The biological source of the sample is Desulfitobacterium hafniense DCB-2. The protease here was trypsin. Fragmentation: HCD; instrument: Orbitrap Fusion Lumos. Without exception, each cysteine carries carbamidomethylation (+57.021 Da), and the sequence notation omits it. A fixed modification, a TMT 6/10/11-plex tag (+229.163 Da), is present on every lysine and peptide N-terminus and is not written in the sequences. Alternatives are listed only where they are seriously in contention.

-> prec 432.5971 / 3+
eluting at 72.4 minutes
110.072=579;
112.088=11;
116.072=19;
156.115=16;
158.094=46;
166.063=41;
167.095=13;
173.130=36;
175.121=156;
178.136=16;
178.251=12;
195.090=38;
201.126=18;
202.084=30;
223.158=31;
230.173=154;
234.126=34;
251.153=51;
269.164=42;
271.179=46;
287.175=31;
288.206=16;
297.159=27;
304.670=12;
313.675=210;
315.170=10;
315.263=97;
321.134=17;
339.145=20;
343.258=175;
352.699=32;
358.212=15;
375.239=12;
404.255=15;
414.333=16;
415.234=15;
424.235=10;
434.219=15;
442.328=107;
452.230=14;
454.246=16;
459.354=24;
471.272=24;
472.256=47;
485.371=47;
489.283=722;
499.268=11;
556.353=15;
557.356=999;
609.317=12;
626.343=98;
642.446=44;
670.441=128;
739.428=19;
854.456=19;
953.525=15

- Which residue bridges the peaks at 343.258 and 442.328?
  The residue matching the gap of 99.070 is valine (V), residue mass 99.068.

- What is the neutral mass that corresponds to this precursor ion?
  The m/z less the proton mass (1.00728), all multiplied by 3, is 1294.769 Da.

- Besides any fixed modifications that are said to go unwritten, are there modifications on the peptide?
  No.

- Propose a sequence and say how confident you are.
  IVDLHGGSIR
Est. probability: 0.99

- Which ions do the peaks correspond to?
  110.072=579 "imm. H";
112.088=11 "imm. R-NH3";
116.072=19 "?";
156.115=16 "?";
158.094=46 "y1-NH3";
166.063=41 "?";
167.095=13 "internal HG-CO";
173.130=36 "internal SI-CO";
175.121=156 "y1";
178.136=16 "?";
178.251=12 "?";
195.090=38 "internal HG";
201.126=18 "internal SI";
202.084=30 "internal GGS";
223.158=31 "internal LH-CO";
230.173=154 "intact tag";
234.126=34 "?";
251.153=51 "internal LH";
269.164=42 "?";
271.179=46 "y2-NH3";
287.175=31 "?";
288.206=16 "y2";
297.159=27 "?";
304.670=12 "y6-H2O(2+)";
313.675=210 "y6(2+)";
315.170=10 "internal GGSI";
315.263=97 "a1";
321.134=17 "?";
339.145=20 "internal HGGS";
343.258=175 "b1";
352.699=32 "?";
358.212=15 "y3-NH3";
375.239=12 "y3";
404.255=15 "b5(2+)";
414.333=16 "a2";
415.234=15 "y4-NH3";
424.235=10 "?";
434.219=15 "?";
442.328=107 "b2";
452.230=14 "?";
454.246=16 "?";
459.354=24 "?";
471.272=24 "y5-H2O";
472.256=47 "y5-NH3";
485.371=47 "?";
489.283=722 "y5";
499.268=11 "?";
556.353=15 "?";
557.356=999 "b3";
609.317=12 "y6-NH3";
626.343=98 "y6";
642.446=44 "a4";
670.441=128 "b4";
739.428=19 "y7";
854.456=19 "y8";
953.525=15 "y9"